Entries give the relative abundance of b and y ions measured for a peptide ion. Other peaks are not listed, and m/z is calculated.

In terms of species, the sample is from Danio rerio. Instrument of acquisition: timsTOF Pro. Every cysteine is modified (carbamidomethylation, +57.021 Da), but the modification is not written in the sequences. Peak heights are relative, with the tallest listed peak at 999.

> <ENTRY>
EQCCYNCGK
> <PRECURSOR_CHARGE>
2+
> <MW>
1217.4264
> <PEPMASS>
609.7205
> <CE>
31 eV
       m/z       Int. Annotation
--------------------------------
   258.108        536         b2
   364.165        840         y3
   478.208        999         y4
   641.271        941         y5
   801.302        927         y6
   961.332        825         y7

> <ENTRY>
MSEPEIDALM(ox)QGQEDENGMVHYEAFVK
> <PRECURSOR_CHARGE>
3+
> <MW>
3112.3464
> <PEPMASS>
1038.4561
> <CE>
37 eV
       m/z       Int. Annotation
--------------------------------
   348.122        999         b3
   393.250        336         y3
   447.229        439     y7(2+)
   464.287        411         y4
   496.764        738     y8(2+)
   574.218        308         b5
   590.795        607    y10(2+)
   647.816        514    y11(2+)
   687.302        364         b6
   712.337        205    y12(2+)
   756.393        233         y6
   802.329        504         b7
   834.372        215    y14(2+)
   873.366         93         b8
   893.452        112         y7
   926.912        392    y16(2+)
   986.450        373         b9
   990.941        318    y17(2+)
   992.520        131         y8
  1064.459        476    y18(2+)
  1121.001        187    y19(2+)
  1133.485        224        b10
  1156.520        177    y20(2+)
  1180.582        261        y10
  1214.033        504    y21(2+)
  1270.575        345    y22(2+)
  1383.623        103    y24(2+)

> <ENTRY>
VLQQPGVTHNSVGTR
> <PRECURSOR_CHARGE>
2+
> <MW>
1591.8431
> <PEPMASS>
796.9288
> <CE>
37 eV
       m/z       Int. Annotation
--------------------------------
   213.160        422         b2
   276.167        422         y2
   333.188        760         y3
   341.218        872         b3
   432.257        169         y4
   469.277        999         b4
   519.289        450         y5
   566.330        366         b5
   623.351        450         b6
   633.331        478         y6
   722.420        324         b7
   770.390        295         y7
   823.467        310         b8
   871.438        127         y8
  1027.528        464        y10
  1124.581        506        y11
  1161.601        211        b11
  1252.639        253        y12

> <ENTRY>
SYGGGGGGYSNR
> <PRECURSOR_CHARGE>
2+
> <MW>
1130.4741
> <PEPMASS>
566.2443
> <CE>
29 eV
       m/z       Int. Annotation
--------------------------------
   251.103         65         b2
   289.162         56         y2
   308.124         43         b3
   365.146         74         b4
   376.194        140         y3
   422.167         39         b5
   479.188         27         b6
   536.210         27         b7
   539.257        106         y4
   593.231         18         b8
   596.279        127         y5
   653.300        244         y6
   710.322        246         y7
   756.295         15         b9
   767.343        247         y8
   824.365        112         y9
   843.327          6        b10
   881.386        999        y10
   957.370         14        b11
  1044.449         11        y11

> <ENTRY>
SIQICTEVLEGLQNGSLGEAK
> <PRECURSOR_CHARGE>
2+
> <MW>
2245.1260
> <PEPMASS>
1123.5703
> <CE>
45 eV
       m/z       Int. Annotation
--------------------------------
   218.150        686         y2
   329.182        671         b3
   347.193        149         y3
   404.214        999         y4
   442.266        343         b4
   517.298        537         y5
   602.297        358         b5
   604.330        328         y6
   661.352        567         y7
   703.344        149         b6
   775.394        149         y8
   832.387        567         b7
   903.453        701         y9
   931.455        790         b8
  1016.537        343        y10
  1044.539        179         b9
  1073.559        343        y11
  1173.582        552        b10
  1202.601        283        y12
  1230.604        313        b11
  1315.685        388        y13
  1343.688        149        b12
  1414.754        298        y14

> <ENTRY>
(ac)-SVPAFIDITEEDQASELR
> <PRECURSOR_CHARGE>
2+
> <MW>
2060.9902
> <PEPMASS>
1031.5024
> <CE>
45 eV
       m/z       Int. Annotation
--------------------------------
   288.203        465         y2
   326.171        136         b3
   397.208        102         b4
   417.246        613         y3
   504.278        397         y4
   544.277        999         b5
   575.315        488         y5
   657.361        477         b6
   703.373        431         y6
   772.388        125         b7
   818.400        636         y7
   885.472        272         b8
   947.443        216         y8
  1076.485        238         y9
  1177.533        136        y10

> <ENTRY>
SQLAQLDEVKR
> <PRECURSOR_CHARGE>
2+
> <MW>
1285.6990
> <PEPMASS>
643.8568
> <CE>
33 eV
       m/z       Int. Annotation
--------------------------------
   216.098        999         b2
   303.214        494         y2
   329.182        358         b3
   400.219        368         b4
   402.282        189         y3
   528.278        137         b5
   531.325        294         y4
   641.362        242         b6
   646.352        526         y5
   759.436        494         y6
   887.495        452         y7
   958.532        463         y8
  1071.616        631         y9
  1112.595        116        b10

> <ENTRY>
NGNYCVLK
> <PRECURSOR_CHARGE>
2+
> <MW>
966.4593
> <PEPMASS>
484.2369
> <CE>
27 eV
       m/z       Int. Annotation
--------------------------------
   260.197        980         y2
   286.115        287         b3
   359.265        749         y3
   449.178        389         b4
   519.296        999         y4
   682.359        906         y5
   708.277        111         b6
   796.402        176         y6
   853.424        472         y7

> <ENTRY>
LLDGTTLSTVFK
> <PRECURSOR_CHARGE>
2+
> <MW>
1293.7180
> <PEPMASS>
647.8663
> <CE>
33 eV
       m/z       Int. Annotation
--------------------------------
   294.181        394         y2
   342.202        943         b3
   393.250        141         y3
   399.224        535         b4
   494.297        394         y4
   500.271        324         b5
   581.329        295         y5
   601.319        324         b6
   694.413        647         y6
   795.461        844         y7
   896.509        141         y8
   953.530        872         y9
  1068.557        999        y10
  1181.641        464        y11

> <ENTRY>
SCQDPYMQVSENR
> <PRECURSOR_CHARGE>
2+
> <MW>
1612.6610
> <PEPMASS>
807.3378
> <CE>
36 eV
       m/z       Int. Annotation
--------------------------------
   248.070        999         b2
   376.129        840         b3
   491.155        522         b4
   505.237        885         y4
   604.305        818         y5
   732.363        204         y6
   863.404        840         y7
   882.312        250         b7
  1109.439        613         b9
  1123.520        227         y9

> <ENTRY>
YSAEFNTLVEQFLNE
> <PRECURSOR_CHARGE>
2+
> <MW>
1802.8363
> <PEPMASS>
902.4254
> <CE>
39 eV
       m/z       Int. Annotation
--------------------------------
   251.103        630         b2
   262.103        999         y2
   322.140        784         b3
   375.187        415         y3
   451.182        630         b4
   522.256        722         y4
   598.251        415         b5
   650.314        446         y5
   712.294        753         b6
   779.357        707         y6
   813.341        830         b7
   878.425        630         y7
   926.425        369         b8
   991.509        292         y8
  1025.494        830         b9
  1154.536        692        b10
  1282.595        922        b11

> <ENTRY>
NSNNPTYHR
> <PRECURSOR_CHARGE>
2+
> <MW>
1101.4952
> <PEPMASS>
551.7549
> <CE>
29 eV
       m/z       Int. Annotation
--------------------------------
   312.178        104         y2
   316.125        190         b3
   430.168        158         b4
   475.241        295         y3
   527.221        251         b5
   576.289        169         y4
   628.269         72         b6
   673.342        999         y5
   787.385        187         y6
   791.332         54         b7
   901.427         86         y7
   928.391        248         b8
   988.460         32         y8

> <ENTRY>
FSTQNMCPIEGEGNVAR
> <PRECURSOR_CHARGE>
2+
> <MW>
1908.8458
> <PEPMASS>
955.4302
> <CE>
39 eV
       m/z       Int. Annotation
--------------------------------
   235.108        360         b2
   246.156        240         y2
   336.155        266         b3
   345.224        293         y3
   459.267        626         y4
   464.214        999         b4
   516.289        599         y5
   578.257        759         b5
   645.331        746         y6
   702.353        599         y7
   709.297        586         b6
   831.396        280         y8
   869.328        786         b7
   944.480        320         y9
  1041.532        146        y10
  1079.465        400         b9
  1201.563        280        y11
  1208.507        320        b10
  1332.604        346        y12
  1394.572        506        b12
  1446.646        133        y13

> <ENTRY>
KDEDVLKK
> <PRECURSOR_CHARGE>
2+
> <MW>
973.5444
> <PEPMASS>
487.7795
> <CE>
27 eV
       m/z       Int. Annotation
--------------------------------
   275.208        931         y2
   373.172        999         b3
   388.292        152         y3
   487.360        813         y4
   488.199        525         b4
   587.267        542         b5
   602.387        322         y5
   700.351        152         b6
   731.430        152         y6
   828.446        491         b7
   846.457        610         y7